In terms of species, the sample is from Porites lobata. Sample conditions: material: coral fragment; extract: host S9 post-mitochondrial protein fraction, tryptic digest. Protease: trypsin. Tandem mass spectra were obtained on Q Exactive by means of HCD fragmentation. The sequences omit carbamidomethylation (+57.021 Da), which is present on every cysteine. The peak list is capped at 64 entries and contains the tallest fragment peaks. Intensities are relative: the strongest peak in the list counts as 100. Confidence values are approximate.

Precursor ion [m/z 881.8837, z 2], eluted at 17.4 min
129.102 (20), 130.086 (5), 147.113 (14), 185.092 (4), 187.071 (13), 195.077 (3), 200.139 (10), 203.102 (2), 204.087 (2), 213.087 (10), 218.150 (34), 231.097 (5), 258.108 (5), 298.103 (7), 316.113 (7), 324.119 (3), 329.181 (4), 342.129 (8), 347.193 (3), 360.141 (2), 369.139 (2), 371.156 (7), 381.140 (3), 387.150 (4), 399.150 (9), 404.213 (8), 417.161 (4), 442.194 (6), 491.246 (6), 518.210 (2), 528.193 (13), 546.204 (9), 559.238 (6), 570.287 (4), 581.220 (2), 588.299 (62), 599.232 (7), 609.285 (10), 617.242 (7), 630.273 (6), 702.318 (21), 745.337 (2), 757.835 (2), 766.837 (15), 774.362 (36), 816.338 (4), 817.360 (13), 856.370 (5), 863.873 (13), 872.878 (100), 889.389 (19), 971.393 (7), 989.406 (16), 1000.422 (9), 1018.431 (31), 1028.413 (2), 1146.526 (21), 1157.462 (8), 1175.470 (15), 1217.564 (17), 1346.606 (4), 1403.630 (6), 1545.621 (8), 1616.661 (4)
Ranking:
  ETEGEAKEN(+0.98)GEPSGEAK, probability 99%
Mods: deamidation on N9
Theoretical neutral mass: 1761.7541 Da
Precursor mass error: -0.7 ppm
Explained intensity: 94%
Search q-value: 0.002
Taxon: Porites lobata
Ion assignments:
| m/z | ion |
|---|---|
| 129.102 | y1-H2O |
| 130.086 | y1-NH3 |
| 147.113 | y1 |
| 185.092 | internal PS |
| 187.071 | internal EG |
| 200.139 | y2-H2O |
| 203.102 | a2 |
| 213.087 | b2-H2O |
| 218.150 | y2 |
| 231.097 | b2 |
| 258.108 | internal GEA |
| 298.103 | internal EGE-H2O |
| 316.113 | internal EGE |
| 329.181 | y3-H2O |
| 342.129 | b3-H2O |
| 347.193 | y3 |
| 360.141 | b3 |
| 371.156 | internal GEPS |
| 387.150 | internal EGEA |
| 399.150 | b4-H2O |
| 404.213 | y4 |
| 417.161 | b4 |
| 442.194 | internal PSGEA |
| 491.246 | y5 |
| 518.210 | a5 |
| 528.193 | b5-H2O |
| 546.204 | b5 |
| 570.287 | y6-H2O |
| 588.299 | y6 |
| 599.232 | b6-H2O |
| 609.285 | y12^2+ |
| 617.242 | b6 |
| 702.318 | y14^2+ |
| 745.337 | b7 |
| 757.835 | y15-H2O^2+ |
| 766.837 | y15^2+ |
| 774.362 | y8 |
| 817.360 | y16^2+ |
| 856.370 | b8-H2O |
| 872.878 | precursor-H2O^2+ |
| 889.389 | y9 |
| 971.393 | b9-H2O |
| 989.406 | b9 |
| 1000.422 | y10-H2O |
| 1018.431 | y10 |
| 1028.413 | b10-H2O |
| 1146.526 | y11 |
| 1157.462 | b11-H2O |
| 1175.470 | b11 |
| 1217.564 | y12 |
| 1346.606 | y13 |
| 1403.630 | y14 |
| 1545.621 | b15 |
| 1616.661 | b16 |